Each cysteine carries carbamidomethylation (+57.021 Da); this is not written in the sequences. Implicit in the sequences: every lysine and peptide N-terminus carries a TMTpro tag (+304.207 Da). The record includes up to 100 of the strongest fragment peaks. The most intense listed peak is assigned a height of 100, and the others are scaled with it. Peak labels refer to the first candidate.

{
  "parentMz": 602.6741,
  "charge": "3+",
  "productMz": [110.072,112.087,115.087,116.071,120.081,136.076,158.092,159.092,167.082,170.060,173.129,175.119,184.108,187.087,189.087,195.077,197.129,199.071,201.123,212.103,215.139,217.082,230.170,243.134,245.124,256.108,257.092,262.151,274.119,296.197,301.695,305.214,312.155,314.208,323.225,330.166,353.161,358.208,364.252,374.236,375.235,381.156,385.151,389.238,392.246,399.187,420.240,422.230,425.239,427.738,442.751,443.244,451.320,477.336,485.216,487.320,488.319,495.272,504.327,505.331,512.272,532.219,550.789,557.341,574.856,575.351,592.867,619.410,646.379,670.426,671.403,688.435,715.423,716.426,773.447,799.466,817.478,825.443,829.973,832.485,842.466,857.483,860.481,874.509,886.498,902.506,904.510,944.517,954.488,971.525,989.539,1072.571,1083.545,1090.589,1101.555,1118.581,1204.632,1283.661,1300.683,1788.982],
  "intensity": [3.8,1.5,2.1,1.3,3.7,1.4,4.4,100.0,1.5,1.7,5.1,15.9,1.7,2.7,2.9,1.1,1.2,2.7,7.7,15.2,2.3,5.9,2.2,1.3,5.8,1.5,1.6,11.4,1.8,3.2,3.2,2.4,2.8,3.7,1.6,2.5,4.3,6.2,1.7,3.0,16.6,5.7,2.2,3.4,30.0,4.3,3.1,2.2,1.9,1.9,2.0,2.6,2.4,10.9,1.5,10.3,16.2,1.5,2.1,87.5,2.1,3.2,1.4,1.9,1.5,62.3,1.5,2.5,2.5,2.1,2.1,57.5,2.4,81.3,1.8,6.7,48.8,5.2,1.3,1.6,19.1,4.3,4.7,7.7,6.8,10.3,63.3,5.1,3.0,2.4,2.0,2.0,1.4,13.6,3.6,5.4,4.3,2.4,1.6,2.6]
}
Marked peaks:
- 159.092: W immonium
- 505.331: b2
- 716.426: b4
- 904.510: y8
- 575.351: y5
- 688.435: y6
- 817.478: y7
- 392.246: b1
- 375.235: y3
- 488.319: y4
- 175.119: y1
- 212.103: internal-PN
- 1090.589: y9
- 262.151: y2
- 477.336: a2
- 902.506: b5
- 487.320: b2-H2O
- 874.509: a5
- 201.123: internal-IS
- 886.498: y8-H2O
- 799.466: y7-H2O
- 358.208: y3-NH3
- 217.082: internal-SE
- 245.124: y2-NH3
- 1118.581: b7
- 173.129: internal-IS-CO
- 158.092: y1-NH3
- 1204.632: y10
- 314.208: internal-ISI
- 1101.555: b7-NH3
- 296.197: internal-ISI-H2O
- 189.087: internal-SE-CO
- 312.155: internal-SEI-H2O
- 199.071: internal-SE-H2O
- 330.166: internal-SEI
- 305.214: intact tag
- 971.525: b6-H2O
- 215.139: internal-EI-CO
- 671.403: y6-NH3
- 670.426: y6-H2O
- 1072.571: y9-H2O
- 989.539: b6
- 557.341: y5-H2O
- 274.119: internal-WS
- 184.108: internal-PN-CO
- 364.252: a1
- 1300.683: b9-H2O
- 256.108: internal-WS-H2O
- 112.087: R-NH3 immonium
- 485.216: internal-PNWS
- 243.134: internal-EI
Best match: SLPNWSEISILSR
Confidence: 99%
Error: -0.2 ppm | Share of listed intensity explained: 84% | Cleavages seen: 12 of 12 | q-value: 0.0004 | Protein's organism: Python bivittatus | Order not shown by the fragments: none

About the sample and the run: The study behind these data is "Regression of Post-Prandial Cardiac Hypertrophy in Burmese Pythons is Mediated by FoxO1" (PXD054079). The analysed material came from Python bivittatus. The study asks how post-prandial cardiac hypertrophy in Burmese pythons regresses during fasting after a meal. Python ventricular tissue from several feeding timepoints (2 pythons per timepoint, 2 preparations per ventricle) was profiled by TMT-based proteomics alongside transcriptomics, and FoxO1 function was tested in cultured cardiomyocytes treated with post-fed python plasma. Sample details: material: heart ventricle tissue; mixed: pooled feeding timepoints (TMT multiplex). The proteins had been digested by trypsin. Spectra were acquired on Q Exactive HF-X. The software merged each recognised isotope cluster into one peak at charge 1.